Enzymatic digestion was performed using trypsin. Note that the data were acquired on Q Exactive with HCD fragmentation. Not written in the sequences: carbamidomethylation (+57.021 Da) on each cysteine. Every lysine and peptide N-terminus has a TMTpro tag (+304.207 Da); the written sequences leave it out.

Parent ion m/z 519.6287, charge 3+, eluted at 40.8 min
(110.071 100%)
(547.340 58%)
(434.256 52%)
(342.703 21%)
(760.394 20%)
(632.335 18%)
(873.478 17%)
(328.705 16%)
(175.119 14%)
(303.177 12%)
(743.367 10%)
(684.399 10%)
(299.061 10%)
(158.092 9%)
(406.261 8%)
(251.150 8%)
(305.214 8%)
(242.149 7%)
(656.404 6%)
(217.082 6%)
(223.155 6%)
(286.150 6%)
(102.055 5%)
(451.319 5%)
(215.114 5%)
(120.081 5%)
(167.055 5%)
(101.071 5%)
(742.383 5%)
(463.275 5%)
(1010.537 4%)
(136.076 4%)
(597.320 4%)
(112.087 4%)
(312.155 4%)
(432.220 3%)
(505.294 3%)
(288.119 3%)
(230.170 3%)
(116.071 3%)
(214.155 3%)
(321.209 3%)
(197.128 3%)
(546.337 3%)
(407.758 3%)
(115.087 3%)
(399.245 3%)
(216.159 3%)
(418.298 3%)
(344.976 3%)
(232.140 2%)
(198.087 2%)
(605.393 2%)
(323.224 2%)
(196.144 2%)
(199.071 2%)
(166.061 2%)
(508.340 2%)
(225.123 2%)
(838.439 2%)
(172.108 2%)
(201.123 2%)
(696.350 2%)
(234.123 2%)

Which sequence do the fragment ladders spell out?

The precursor sits at m/z 519.6287 with charge 3+, so the neutral mass is 1555.864 Da.

y ions read from the C-terminal end; the starting point is water plus a proton (19.018):
y1 175.119: +156.101 = R
y2 232.140: +57.021 = G
y3 303.177: +71.037 = A
y4 432.220: +129.043 = E
y6 632.335: +200.115 = perhaps L/I + S, or T + V (order unknown)
y7 760.394: +128.059 = Q
y8 873.478: +113.084 = L/I
y9 1010.537: +137.059 = H
Delta mass, final y ion to intact peptide (MH+): 546.33 = perhaps E + L/I, after taking off the terminal +304.21 (order unknown)

Here is the b series, read from the N-terminus and starting from a proton (1.007):
b1 434.256: +433.249 = E with the terminal +304.21
b2 547.340: +113.084 = L/I
b3 684.399: +137.059 = H

Result: ELHLQ{200.115}EAGR, incomplete where a mass is shown. Mass does not tell L from I, so L stands for either.

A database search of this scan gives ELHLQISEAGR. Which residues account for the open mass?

Gap 200.115 -> IS (200.116)
The peptide's calculated mass is 1555.864 Da.

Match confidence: 99%
Interpreted peaks: 175.119 is y1, 232.140 is y2, 303.177 is y3, 432.220 is y4, 632.335 is y6, 760.394 is y7, 873.478 is y8, 1010.537 is y9, 434.256 is b1, 547.340 is b2, 684.399 is b3, 342.703 is b3 2+, 399.245 is b4 2+, 463.275 is b5 2+, 158.092 is y1-NH3, 215.114 is y2-NH3, 286.150 is y3-NH3, 742.383 is y7-H2O, 743.367 is y7-NH3, 406.261 is a1, 656.404 is a3, 199.071 is int SE-H2O, 201.123 is int IS, 214.155 is int LQ-CO, 217.082 is int SE, 223.155 is int LH-CO, 242.149 is int LQ, 251.150 is int LH, 288.119 is int SEA, 101.071 is immonium Q, 102.055 is immonium E, 110.071 is immonium H, 112.087 is immonium R-NH3, 305.214 is tag ion